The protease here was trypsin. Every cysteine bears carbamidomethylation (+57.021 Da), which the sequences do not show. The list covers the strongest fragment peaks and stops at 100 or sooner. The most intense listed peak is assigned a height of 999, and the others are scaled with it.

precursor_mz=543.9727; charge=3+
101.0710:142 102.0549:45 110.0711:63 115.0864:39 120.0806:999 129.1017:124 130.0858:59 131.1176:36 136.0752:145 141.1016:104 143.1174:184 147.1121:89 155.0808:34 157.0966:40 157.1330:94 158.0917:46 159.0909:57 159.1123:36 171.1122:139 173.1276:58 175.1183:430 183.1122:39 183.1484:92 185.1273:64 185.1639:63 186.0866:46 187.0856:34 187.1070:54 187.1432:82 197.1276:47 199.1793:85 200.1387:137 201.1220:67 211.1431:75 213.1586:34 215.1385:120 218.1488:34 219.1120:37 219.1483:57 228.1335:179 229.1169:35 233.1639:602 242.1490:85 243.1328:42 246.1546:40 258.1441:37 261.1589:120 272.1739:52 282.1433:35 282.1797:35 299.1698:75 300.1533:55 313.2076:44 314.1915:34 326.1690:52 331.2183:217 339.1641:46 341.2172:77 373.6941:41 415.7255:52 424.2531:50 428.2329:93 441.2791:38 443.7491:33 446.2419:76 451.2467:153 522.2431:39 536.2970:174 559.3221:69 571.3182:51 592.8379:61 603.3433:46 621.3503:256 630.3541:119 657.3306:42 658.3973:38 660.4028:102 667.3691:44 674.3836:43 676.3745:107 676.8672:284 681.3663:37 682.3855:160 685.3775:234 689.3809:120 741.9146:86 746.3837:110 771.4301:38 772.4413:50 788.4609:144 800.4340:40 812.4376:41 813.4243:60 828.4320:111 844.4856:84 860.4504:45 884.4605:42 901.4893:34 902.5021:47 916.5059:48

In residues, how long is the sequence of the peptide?
A total of 15 residues.

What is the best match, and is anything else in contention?
FIQGLGLAGVEVDRR [99%]

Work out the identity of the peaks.
y1: 175.1183
y2: 331.2183
y7^2+: 415.7255
y8: 901.4893
y8^2+: 451.2467
y10^2+: 536.2970
y11^2+: 592.8379
y12^2+: 621.3503
y13^2+: 685.3775
y14^2+: 741.9146
b2: 261.1589
b4: 446.2419
b5: 559.3221
y1-NH3: 158.0917
y2-H2O: 313.2076
y2-NH3: 314.1915
y5-NH3: 657.3306
y7-H2O: 812.4376
y7-NH3: 813.4243
y8-NH3: 884.4605
y13-H2O^2+: 676.3745
y13-NH3^2+: 676.8672
b4-H2O: 428.2329
a2: 233.1639
internal GV-CO: 129.1017
internal GL-CO: 143.1174
internal GV: 157.0966
internal LA-CO: 157.1330
internal GL: 171.1122
internal LA: 185.1273
internal QG: 186.0866
internal VE-CO: 201.1220
internal GLG: 228.1335
internal VE: 229.1169
internal IQ: 242.1490
internal IQG: 299.1698
internal GLGL: 341.2172
imm(Q): 101.0710
imm(E): 102.0549
imm(F): 120.0806

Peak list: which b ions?
b2, b4 and b5.

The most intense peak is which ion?
Assignment for m/z 120.0806: imm(F), i.e. the immonium ion of phenylalanine.

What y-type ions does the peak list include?
y1, y2, y7, y8, y10, y11, y12, y13 and y14.

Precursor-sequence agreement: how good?
Since the calculated m/z is 543.9739, the error works out to -2.2 ppm.